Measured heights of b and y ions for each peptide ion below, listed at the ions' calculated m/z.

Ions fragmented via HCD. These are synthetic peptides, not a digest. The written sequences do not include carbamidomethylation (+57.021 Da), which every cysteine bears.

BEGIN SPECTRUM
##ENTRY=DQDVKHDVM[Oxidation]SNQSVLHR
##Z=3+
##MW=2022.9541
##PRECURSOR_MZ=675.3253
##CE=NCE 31
m/z        abundance  label
611.362    100.0      y5
175.119    62.1       y1
244.093    58.4       b2
739.421    58.1       y6
359.120    55.1       b3
890.942    53.1       y15++
425.262    51.7       y3
940.496    46.3       y8
419.688    40.6       b7++
719.846    39.2       y12++
783.894    33.6       y13++
524.330    32.8       y4
312.178    31.6       y2
838.369    28.7       b7
853.464    16.6       y7
458.188    13.9       b4
586.256    9.3        b10++
469.222    7.7        b8++
END SPECTRUM

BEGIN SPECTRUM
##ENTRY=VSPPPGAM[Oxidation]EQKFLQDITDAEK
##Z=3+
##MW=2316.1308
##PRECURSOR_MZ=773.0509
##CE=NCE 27
m/z        abundance  label
1017.496   100.0      y18++
968.970    84.0       y17++
1066.022   54.5       y19++
919.437    27.0       y8
147.113    21.0       y1
1032.521   19.0       y9
791.378    16.9       y7
187.108    16.7       b2
347.193    16.2       y3
763.887    15.1       b14++
920.443    12.6       y16++
1179.589   12.4       y10
676.351    10.8       y6
563.267    9.6        y5
462.219    6.0        y4
1010.461   5.9        b10
END SPECTRUM

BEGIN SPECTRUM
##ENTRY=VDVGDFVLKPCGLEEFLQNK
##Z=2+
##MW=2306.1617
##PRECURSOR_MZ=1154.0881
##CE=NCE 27
m/z        abundance  label
1334.641   100.0      y11
732.356    34.3       b7
1047.040   33.9       y18++
633.288    27.9       b6
845.440    26.6       b8
261.156    19.7       y2
389.214    18.7       y3
1462.736   18.4       y12
911.482    17.1       y15++
1575.820   12.5       y13
973.535    11.0       b9
649.367    8.8        y5
486.219    7.2        b5
502.298    7.1        y4
1658.809   5.9        b15
1077.557   5.8        y9
778.409    5.5        y6
1237.588   4.8        y10
907.452    4.1        y7
731.872    3.1        y12++
END SPECTRUM

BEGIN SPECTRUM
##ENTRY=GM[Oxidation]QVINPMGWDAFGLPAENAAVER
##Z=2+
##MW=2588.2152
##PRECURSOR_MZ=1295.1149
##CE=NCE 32
m/z        abundance  label
956.480    100.0      y9
333.123    46.5       b3
432.191    44.9       b4
1126.585   30.9       y11
1273.654   21.8       y12
1344.691   20.8       y13
1459.718   16.6       y14
659.347    16.3       y6
1702.818   13.5       y16
1930.883   12.1       b18
1930.912   12.1       y18
474.267    11.9       y4
304.162    11.8       y2
175.119    9.9        y1
205.064    9.3        b2
403.230    8.4        y3
1069.564   4.3        y10
1645.797   3.8        y15
859.427    3.6        y8
887.411    3.3        b8
END SPECTRUM

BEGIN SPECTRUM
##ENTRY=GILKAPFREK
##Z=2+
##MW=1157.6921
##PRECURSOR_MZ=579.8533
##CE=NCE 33
m/z        abundance  label
747.415    100.0      y6
676.378    87.6       y5
875.510    43.4       y7
579.325    43.3       y4
147.113    21.3       y1
988.594    20.0       y8
171.113    18.2       b2
494.801    13.2       y8++
483.329    12.7       b5
438.259    11.1       y7++
284.197    6.1        b3
338.692    2.7        y5++
506.801    2.4        b9++
END SPECTRUM